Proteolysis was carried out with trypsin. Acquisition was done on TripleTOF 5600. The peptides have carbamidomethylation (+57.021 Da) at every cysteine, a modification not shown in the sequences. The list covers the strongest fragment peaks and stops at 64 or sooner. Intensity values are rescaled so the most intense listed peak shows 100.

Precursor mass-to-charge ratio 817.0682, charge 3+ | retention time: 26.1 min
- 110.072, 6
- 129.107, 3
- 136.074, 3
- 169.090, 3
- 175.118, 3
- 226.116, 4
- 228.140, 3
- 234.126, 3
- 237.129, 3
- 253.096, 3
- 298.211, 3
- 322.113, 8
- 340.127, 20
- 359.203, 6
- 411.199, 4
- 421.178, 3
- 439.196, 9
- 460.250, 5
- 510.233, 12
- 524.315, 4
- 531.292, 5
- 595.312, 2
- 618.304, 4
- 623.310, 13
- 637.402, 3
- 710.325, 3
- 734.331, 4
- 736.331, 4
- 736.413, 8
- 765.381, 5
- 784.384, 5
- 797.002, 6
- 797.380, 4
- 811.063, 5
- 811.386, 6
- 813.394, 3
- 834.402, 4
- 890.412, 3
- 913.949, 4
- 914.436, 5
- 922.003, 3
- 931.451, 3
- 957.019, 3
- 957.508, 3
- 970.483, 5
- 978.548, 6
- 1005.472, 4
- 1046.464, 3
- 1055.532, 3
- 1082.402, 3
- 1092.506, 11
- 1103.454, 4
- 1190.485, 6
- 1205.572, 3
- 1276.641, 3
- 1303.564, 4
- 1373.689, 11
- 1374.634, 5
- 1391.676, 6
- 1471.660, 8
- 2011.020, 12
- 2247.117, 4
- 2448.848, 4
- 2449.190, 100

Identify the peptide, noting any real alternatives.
{"SDHVAILNKPAISGNS(+79.97)FSATPSR": "90%", "SDHVAILNKPAISGNSFS(+79.97)ATPSR": "5%"}

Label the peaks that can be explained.
110.072 H immonium, 175.118 y1, 298.211 int. AIL, 322.113 b3-H2O, 340.127 b3, 359.203 y3, 411.199 a4, 421.178 b4-H2O, 439.196 b4, 460.250 y4, 510.233 b5, 531.292 y5, 623.310 b6, 736.331 y14²⁺, 736.413 b7, 765.381 y7, 811.063 p-H2O³⁺, 811.386 p-NH3³⁺, 834.402 y8-H3PO4, 913.949 y17²⁺, 957.019 y19-H3PO4²⁺, 970.483 y18²⁺, 978.548 b9, 1005.472 y10-H3PO4, 1055.532 y20²⁺, 1092.506 y11-H3PO4, 1103.454 y10, 1190.485 y11, 1205.572 y12-H3PO4, 1276.641 y13-H3PO4, 1303.564 y12, 1373.689 y14-H3PO4, 1471.660 y14, 2011.020 y19, 2247.117 y21, 2449.190 p

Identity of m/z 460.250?
Ion: y4. m/z: 460.250. Corresponds to the last 4 residues (TPSR), charge 1+.

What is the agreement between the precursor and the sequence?
The theoretical value, m/z 817.0672, yields a relative error of +1.2 ppm.

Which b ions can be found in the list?
b3, b4, b5, b6, b7 and b9.